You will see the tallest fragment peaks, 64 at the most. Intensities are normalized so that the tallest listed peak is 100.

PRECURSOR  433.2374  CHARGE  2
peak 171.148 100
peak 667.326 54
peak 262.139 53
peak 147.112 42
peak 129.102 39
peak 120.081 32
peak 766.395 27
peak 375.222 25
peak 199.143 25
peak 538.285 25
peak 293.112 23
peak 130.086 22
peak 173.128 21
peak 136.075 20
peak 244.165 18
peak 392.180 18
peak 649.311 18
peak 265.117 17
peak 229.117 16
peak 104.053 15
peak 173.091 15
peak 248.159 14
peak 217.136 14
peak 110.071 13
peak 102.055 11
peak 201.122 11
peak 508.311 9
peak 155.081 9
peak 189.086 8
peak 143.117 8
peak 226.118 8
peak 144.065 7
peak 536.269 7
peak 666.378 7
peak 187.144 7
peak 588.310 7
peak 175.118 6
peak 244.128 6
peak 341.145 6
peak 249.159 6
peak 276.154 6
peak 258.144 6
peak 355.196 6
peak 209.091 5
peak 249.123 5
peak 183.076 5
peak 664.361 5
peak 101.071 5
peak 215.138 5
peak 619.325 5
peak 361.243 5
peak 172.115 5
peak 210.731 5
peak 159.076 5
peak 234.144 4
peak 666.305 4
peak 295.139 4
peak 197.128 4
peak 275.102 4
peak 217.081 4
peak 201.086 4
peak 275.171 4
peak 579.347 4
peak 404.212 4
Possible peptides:
* VVEYIDK - 0.99
Mods: none
Molecular formula: C40H64N8O13
Precursor mass error: +1.1 ppm
Residues the ladder does not order: none
Peaks accounted for: 102.055 Imm-E, 129.102 y1-18, 130.086 y1-17, 136.075 Imm-Y, 147.112 y1, 171.148 a2, 199.143 b2, 201.122 int. VE-28, 229.117 int. VE, 244.128 y2-18, 262.139 y2, 265.117 int. EY-28, 275.102 int. EY-18, 293.112 int. EY, 375.222 y3, 392.180 int. VEY, 538.285 y4, 649.311 y5-18, 667.326 y5, 766.395 y6

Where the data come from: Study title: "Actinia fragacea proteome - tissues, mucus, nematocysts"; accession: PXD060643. The sample was obtained from Actinia fragacea. The protease used was trypsin. Data were collected on Q Exactive HF.